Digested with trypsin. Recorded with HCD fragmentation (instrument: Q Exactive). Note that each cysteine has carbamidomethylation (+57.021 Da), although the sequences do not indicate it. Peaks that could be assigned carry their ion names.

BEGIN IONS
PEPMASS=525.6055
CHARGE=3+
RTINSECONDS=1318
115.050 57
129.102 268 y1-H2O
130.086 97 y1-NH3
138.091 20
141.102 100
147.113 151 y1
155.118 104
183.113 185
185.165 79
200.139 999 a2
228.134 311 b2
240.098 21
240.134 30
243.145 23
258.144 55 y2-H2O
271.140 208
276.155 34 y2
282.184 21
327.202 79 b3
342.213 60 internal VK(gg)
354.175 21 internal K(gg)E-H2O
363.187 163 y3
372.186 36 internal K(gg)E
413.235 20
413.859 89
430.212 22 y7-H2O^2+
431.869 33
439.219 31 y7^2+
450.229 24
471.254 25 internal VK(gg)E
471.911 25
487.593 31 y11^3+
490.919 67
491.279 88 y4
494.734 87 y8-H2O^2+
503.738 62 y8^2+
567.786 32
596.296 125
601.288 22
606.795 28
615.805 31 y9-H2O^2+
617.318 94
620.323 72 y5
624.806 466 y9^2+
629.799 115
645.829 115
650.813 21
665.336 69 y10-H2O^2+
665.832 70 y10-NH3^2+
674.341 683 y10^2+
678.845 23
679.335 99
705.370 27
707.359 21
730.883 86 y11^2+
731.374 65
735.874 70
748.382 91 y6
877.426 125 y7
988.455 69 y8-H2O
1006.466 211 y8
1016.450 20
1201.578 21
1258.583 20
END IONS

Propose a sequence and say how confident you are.
NLVK(gg)EEQEKSEK, 0.99